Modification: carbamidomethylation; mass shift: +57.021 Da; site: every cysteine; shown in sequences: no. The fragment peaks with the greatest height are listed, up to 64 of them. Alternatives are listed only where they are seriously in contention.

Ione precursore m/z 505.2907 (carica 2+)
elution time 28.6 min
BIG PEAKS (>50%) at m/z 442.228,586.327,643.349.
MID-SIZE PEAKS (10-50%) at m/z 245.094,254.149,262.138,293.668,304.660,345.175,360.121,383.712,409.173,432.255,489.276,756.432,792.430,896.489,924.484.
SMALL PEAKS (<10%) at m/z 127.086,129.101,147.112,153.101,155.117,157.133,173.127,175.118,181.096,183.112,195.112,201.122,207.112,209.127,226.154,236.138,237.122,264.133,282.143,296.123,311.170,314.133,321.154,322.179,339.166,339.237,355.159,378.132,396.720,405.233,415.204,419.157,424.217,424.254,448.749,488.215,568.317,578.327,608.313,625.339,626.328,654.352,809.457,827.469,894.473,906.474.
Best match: LS[Dehydrated]ALGPGGLSR
Certainty: 0.65
Neutral mass: 1008.567 Da
Peak annotations: a2 = 155.12, internal LS-CO = 173.13, y1 = 175.12, b2 = 183.11, internal LS = 201.12, a3 = 226.15, b3-H2O = 236.14, b3 = 254.15, y6²⁺ = 293.67, internal S[Dehydrated]ALG = 311.17, y7²⁺ = 322.18, y9-H2O²⁺ = 405.23, b5 = 424.25, y4 = 432.26, y10²⁺ = 448.75, y5 = 489.28, y6-H2O = 568.32, b7 = 578.33, y6 = 586.33, y7-H2O = 625.34, y7-NH3 = 626.33, y7 = 643.35, y8 = 756.43, y9-H2O = 809.46, y9 = 827.47, y10 = 896.49

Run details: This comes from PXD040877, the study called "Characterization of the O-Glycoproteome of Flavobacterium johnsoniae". The specimen is from Flavobacterium johnsoniae UW101. Sample details: strain: UW101; material: soluble fraction; extract: SDS-PAGE gel bands, trypsin digest. Proteins were cut into peptides with trypsin. Measured on Orbitrap Fusion Lumos.